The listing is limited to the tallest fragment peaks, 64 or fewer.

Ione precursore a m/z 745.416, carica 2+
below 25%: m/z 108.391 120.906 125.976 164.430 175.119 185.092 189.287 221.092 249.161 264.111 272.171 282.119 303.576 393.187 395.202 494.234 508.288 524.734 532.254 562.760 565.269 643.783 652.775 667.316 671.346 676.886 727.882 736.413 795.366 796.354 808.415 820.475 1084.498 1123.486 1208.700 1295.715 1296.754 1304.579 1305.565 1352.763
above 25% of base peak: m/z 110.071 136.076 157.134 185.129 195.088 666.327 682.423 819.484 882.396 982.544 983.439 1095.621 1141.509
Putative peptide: HGSIIYHPSLLPR
Posterior probability: 0.70
Close rivals: HGSIIYHPSILPR, probability 0.30
Leucine and isoleucine cannot be told apart here.
Annotated peaks, assuming the first: {"Y immonium": 136.076, "y6+": 682.423, "y8+": 982.544, "b2+": 195.088, "H immonium": 110.071, "y7+": 819.484, "y9+": 1095.621, "precursor-H2O++": 736.413, "b3+": 282.119, "b4+": 395.202, "b5+": 508.288, "y10+": 1208.700, "y2+": 272.171, "y1+": 175.119, "b6+": 671.346, "y12+": 1352.763, "y12++": 676.886, "b7+": 808.415, "int. PS": 185.092, "b3-H2O+": 264.111}

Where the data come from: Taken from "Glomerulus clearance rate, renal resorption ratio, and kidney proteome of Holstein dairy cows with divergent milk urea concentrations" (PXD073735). The sample material stems from Bos taurus. Sample conditions: strain: German Holstein; material: kidney cortex and medulla; medium: total mixed ration, 15% crude protein. Protease used: trypsin. Which instrument? Q Exactive HF.